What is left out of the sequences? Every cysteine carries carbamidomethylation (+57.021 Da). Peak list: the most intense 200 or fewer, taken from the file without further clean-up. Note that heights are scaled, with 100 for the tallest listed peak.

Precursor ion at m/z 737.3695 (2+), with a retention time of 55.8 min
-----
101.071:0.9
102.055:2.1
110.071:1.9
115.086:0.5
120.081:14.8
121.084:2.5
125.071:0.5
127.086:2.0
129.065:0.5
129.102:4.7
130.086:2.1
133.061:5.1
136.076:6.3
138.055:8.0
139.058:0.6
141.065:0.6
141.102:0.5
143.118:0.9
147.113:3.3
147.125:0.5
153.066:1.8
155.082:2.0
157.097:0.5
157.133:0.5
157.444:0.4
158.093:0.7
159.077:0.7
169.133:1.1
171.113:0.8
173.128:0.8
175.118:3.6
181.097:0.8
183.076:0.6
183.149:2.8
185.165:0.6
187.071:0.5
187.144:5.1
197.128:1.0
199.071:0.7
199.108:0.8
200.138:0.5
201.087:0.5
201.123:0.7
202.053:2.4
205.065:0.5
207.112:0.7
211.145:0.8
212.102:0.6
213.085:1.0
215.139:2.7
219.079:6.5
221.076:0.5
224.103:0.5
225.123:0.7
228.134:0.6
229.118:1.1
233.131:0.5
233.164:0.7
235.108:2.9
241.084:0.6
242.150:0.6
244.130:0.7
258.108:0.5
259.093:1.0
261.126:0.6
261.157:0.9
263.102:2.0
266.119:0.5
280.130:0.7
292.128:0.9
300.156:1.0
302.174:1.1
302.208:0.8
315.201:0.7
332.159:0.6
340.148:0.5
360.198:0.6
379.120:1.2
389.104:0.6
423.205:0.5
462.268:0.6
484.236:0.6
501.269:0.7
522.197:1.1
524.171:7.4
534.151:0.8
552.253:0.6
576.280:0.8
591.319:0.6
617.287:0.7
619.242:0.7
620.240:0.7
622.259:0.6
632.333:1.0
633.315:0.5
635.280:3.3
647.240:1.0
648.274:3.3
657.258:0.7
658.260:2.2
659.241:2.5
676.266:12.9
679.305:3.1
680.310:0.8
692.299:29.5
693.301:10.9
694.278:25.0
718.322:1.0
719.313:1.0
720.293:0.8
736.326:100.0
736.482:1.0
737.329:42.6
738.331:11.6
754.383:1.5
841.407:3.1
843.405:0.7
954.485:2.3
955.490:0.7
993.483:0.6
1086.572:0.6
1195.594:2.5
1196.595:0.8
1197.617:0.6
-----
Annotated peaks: 102.06 = immonium E, 136.08 = immonium Y, 158.09 = y1-NH3, 175.12 = y1, 187.14 = a2, 197.13 = b2-H2O, 215.14 = b2, 332.16 = y3-NH3, 462.27 = y4, 591.32 = y5, 633.32 = b6, 754.38 = y6, 841.41 = y7, 954.49 = y8, 955.49 = y8 iso1, 1195.59 = y11-CH4SO, 1196.60 = y11-CH4SO iso1
Candidate peptides:
#1 TLGTM(ox)LSYEISSR - probable
Calculated monoisotopic mass: 1472.7181 Da
Error: +4.3 ppm
Intensity explained: 8%
Source protein: glutamate synthase (ferredoxin) (GltX, B7GAZ5)
Protein positions: 1352-1364
Taxon: Phaeodactylum tricornutum
Observed mass: 1472.724 Da

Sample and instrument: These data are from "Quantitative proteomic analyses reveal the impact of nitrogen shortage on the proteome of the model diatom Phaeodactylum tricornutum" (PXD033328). The sample is from Phaeodactylum tricornutum. Conditions of this sample: strain: Pt1 CCMP2561; material: cells; time: 7 days. Protein cleavage by trypsin. How were the spectra acquired? On Q Exactive HF, using HCD.